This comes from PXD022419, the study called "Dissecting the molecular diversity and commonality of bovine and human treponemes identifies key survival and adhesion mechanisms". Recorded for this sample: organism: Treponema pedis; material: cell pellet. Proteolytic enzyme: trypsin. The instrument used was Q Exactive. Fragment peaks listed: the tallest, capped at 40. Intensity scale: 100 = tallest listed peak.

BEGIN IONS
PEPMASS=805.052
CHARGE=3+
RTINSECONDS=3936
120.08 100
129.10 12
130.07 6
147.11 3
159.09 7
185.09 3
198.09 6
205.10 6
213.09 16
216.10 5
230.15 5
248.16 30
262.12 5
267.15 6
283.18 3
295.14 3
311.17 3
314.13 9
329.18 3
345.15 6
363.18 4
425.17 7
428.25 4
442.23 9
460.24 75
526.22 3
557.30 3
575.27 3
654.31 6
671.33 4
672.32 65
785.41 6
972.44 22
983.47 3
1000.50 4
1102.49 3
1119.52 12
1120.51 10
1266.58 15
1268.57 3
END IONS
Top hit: KAEVENWDFFFNTIPDPDTK
Est. probability: 0.99
Explained intensity: 93%
Protein: Pyruvate ferredoxin/flavodoxin oxidoreductase (TPE_0803, S6A867)
Measured neutral mass: 2412.134 Da
Residues the ladder does not order: K1-E3, W7-D8, N12-T13
Fragment assignments:
ion	m/z
F immonium	120.08
y4	460.24
y6	672.32
y2	248.16
b8	972.44
internal PD	213.09
b10	1266.58
b9	1119.52
y1-H2O	129.10
y4-H2O	442.23
internal PDT	314.13
W immonium	159.09
internal PDPD	425.17
internal FF-CO	267.15
y7	785.41
b6-NH3	654.31
internal NT-H2O	198.09
internal NT	216.10
y2-H2O	230.15
internal FN	262.12
y9	1000.50
b6	671.33
b4	428.25
y3	363.18
b5	557.30
internal FF	295.14
b9-NH3	1102.49
b3-H2O	311.17
y5	575.27
b3	329.18
internal PD-CO	185.09
internal PDPDT	526.22
y1	147.11
y9-NH3	983.47